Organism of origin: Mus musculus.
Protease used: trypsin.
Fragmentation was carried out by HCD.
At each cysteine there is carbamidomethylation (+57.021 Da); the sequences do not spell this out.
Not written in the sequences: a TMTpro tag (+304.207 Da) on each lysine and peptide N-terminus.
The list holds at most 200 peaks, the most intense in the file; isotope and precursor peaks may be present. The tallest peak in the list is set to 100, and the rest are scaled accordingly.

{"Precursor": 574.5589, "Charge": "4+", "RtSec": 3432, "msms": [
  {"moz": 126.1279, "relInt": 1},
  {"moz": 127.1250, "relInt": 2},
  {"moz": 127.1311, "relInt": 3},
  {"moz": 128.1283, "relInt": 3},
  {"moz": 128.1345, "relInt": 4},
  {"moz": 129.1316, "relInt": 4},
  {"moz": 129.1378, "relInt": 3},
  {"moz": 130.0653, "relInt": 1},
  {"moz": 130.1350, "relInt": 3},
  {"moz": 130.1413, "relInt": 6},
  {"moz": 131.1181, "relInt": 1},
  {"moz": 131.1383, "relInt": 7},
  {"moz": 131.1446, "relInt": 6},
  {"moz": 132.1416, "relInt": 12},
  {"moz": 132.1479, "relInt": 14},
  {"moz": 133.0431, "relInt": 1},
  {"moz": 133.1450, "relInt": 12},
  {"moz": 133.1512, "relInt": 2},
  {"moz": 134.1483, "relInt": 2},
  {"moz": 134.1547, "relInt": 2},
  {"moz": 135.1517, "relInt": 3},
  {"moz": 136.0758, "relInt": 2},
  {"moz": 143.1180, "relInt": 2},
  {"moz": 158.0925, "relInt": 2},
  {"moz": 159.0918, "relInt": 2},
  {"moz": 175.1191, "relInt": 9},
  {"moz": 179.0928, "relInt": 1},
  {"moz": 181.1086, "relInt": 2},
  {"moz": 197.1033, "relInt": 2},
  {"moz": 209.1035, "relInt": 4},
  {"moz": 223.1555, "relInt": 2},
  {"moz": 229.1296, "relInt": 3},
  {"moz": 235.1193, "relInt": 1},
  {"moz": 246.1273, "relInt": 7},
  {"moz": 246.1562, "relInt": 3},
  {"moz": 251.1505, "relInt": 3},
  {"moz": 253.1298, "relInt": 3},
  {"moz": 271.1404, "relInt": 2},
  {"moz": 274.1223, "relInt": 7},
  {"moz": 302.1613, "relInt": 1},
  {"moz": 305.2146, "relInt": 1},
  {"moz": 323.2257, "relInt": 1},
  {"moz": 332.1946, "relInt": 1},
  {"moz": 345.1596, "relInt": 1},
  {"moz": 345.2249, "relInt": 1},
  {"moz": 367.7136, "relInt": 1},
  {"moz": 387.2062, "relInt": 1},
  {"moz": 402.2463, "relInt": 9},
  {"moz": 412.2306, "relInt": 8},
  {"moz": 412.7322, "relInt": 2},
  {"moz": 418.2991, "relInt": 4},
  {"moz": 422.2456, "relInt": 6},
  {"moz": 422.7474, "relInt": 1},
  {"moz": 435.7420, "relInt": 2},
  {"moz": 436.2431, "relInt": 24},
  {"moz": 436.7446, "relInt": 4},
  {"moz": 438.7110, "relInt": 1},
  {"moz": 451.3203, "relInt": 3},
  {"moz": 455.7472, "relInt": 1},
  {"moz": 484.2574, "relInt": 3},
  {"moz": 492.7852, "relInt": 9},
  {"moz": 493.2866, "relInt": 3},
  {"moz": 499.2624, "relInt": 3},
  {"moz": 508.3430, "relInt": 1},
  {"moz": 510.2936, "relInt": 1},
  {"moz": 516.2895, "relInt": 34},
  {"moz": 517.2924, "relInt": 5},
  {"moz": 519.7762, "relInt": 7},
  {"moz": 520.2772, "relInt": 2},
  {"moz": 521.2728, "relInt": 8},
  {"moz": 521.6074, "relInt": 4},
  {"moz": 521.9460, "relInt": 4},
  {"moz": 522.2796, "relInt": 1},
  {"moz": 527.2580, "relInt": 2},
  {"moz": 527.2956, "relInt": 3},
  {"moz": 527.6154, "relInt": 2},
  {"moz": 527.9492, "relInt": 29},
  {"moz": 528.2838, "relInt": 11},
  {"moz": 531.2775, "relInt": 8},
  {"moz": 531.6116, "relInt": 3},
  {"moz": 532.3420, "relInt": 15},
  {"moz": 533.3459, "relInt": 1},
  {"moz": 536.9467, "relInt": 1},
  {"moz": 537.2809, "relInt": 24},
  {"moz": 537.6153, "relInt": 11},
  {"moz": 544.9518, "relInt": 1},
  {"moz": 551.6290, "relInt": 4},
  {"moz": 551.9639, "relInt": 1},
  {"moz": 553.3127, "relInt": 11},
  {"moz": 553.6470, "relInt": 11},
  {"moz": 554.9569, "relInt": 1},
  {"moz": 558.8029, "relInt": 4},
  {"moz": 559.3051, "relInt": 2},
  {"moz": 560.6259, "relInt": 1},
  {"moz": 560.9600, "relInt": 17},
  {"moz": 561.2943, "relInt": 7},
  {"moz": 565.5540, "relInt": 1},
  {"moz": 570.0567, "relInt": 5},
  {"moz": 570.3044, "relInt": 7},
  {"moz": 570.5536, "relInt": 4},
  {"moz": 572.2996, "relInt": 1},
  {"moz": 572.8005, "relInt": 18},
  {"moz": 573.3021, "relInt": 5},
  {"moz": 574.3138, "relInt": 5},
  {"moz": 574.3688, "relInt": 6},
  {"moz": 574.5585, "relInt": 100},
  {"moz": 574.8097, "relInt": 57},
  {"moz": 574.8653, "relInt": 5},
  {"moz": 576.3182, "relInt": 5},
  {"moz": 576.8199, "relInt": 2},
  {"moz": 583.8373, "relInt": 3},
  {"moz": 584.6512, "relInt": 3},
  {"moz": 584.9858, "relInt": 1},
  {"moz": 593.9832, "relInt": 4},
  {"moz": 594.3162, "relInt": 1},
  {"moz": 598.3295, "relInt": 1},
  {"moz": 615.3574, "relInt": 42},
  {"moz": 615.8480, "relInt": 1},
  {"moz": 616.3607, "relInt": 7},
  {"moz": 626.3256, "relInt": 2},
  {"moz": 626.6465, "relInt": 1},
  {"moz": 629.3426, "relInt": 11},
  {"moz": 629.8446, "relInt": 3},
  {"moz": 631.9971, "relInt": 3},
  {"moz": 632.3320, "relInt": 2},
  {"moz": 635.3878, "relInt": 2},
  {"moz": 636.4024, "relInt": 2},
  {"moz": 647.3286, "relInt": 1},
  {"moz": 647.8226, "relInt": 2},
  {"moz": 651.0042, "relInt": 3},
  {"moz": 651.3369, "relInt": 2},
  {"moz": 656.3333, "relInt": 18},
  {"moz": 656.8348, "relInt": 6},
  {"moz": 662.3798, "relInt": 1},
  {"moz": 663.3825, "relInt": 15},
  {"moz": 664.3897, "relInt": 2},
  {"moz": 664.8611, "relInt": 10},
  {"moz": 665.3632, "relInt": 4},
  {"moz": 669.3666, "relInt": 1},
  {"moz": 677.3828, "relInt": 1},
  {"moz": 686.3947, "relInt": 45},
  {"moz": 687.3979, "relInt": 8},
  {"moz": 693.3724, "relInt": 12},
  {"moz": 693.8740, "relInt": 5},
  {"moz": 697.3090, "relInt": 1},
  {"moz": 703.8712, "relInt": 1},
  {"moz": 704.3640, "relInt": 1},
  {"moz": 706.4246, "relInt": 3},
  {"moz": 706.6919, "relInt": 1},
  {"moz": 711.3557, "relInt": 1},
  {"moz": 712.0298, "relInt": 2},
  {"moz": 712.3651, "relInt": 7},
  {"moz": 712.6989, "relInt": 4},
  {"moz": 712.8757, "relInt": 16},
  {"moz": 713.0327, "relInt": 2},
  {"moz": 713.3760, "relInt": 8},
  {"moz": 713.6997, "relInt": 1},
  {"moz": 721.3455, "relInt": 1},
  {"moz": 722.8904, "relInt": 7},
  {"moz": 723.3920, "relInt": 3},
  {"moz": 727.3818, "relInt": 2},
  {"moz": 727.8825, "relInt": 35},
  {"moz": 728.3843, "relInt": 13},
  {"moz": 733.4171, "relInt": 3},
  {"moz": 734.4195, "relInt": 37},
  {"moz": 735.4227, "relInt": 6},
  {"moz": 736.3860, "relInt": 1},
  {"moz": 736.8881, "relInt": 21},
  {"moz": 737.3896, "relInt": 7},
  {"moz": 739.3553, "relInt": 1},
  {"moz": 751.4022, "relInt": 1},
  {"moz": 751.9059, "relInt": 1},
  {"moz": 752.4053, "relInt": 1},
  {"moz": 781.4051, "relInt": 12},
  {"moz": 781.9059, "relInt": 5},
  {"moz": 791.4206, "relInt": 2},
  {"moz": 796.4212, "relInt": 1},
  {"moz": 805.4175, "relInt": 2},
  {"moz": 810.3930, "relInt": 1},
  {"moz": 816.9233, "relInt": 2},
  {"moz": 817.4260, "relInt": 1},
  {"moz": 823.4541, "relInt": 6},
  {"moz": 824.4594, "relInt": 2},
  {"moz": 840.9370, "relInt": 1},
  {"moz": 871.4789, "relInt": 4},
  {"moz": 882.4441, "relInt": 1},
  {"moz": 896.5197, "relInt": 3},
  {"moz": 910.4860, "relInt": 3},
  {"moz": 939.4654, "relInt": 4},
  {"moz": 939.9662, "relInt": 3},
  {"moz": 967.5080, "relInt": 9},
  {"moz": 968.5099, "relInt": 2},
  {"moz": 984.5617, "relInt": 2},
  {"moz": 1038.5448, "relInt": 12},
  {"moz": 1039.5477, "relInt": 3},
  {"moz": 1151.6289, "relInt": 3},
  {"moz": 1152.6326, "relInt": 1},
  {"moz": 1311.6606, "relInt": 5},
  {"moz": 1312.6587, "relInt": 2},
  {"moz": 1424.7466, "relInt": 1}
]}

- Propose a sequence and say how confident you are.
  1) INMAHLCIAGSHAVNGVAR (0.99)

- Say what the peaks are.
  126.1279 reporter ion
127.1250 reporter ion
127.1311 reporter ion
128.1283 reporter ion
128.1345 reporter ion
129.1316 reporter ion
129.1378 reporter ion
130.1350 reporter ion
130.1413 reporter ion
131.1383 reporter ion
131.1446 reporter ion
132.1416 reporter ion
132.1479 reporter ion
133.0431 C(cam) immonium
133.1450 reporter ion
133.1512 reporter ion
134.1483 reporter ion
134.1547 reporter ion
135.1517 reporter ion
158.0925 y1-NH3
175.1191 y1
181.1086 internal AH-CO
209.1035 internal AH
223.1555 internal HL-CO
229.1296 y2-NH3
246.1273 internal LC-CO
246.1562 y2
251.1505 internal HL
271.1404 internal VNG
274.1223 internal LC
305.2146 cleaved tag
345.1596 internal CIA
345.2249 y3
387.2062 internal LCI
402.2463 y4
412.2306 y8^2
412.7322 y8^2 iso1
418.2991 b1
436.2431 b5^2
436.7446 b5^2 iso1
455.7472 y9^2
484.2574 y10^2
492.7852 b6^2
493.2866 b6^2 iso1
499.2624 y5-NH3
516.2895 y5
517.2924 y5 iso1
519.7762 y11^2
520.2772 y11^2 iso1
521.2728 y15^3
521.6074 y15^3 iso1
521.9460 y15^3 iso2
522.2796 y15^3 iso3
532.3420 b2
533.3459 b2 iso1
537.2809 b12^3
537.6153 b12^3 iso1
544.9518 y16^3
560.9600 b13^3
561.2943 b13^3 iso1
570.0567 precursor-H2O^4
570.3044 precursor-NH3^4
570.5536 precursor-NH3^4 iso1
572.8005 b7^2
573.3021 b7^2 iso1
574.5585 precursor^4
574.8097 precursor^4 iso1
576.3182 y12^2
576.8199 y12^2 iso1
593.9832 b14^3
594.3162 b14^3 iso1
598.3295 y6-NH3
615.3574 y6
616.3607 y6 iso1
626.6465 y18^3
629.3426 b8^2
629.8446 b8^2 iso1
631.9971 b15^3
632.3320 b15^3 iso1
635.3878 a3
647.3286 y13-H2O^2
647.8226 y13-NH3^2
651.0042 b16^3
651.3369 b16^3 iso1
656.3333 y13^2
656.8348 y13^2 iso1
663.3825 b3
664.3897 b3 iso1
664.8611 b9^2
665.3632 b9^2 iso1
669.3666 y7-NH3
686.3947 y7
687.3979 y7 iso1
693.3724 b10^2
693.8740 b10^2 iso1
703.8712 y14-H2O^2
704.3640 y14-NH3^2
706.4246 a4
712.8757 y14^2
713.3760 y14^2 iso1
727.8825 b11-H2O^2
728.3843 b11-H2O^2 iso1
734.4195 b4
735.4227 b4 iso1
736.8881 b11^2
737.3896 b11^2 iso1
781.4051 y15^2
781.9059 y15^2 iso1
805.4175 b12^2
816.9233 y16^2
817.4260 y16^2 iso1
823.4541 y8
824.4594 y8 iso1
840.9370 b13^2
871.4789 b5
882.4441 y17^2
910.4860 y9
939.4654 y18^2
939.9662 y18^2 iso1
967.5080 y10
968.5099 y10 iso1
984.5617 b6
1038.5448 y11
1039.5477 y11 iso1
1151.6289 y12
1152.6326 y12 iso1
1311.6606 y13
1312.6587 y13 iso1
1424.7466 y14

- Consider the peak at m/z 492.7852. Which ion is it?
  The ion b6^2 accounts for m/z 492.7852: the first 6 residues (INMAHL), charge 2+.

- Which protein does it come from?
  Glycogen phosphorylase, muscle form (Pygm, Q9WUB3), residues 440 to 458 (other genes whose proteins hold it: 1).

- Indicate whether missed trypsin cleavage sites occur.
  No.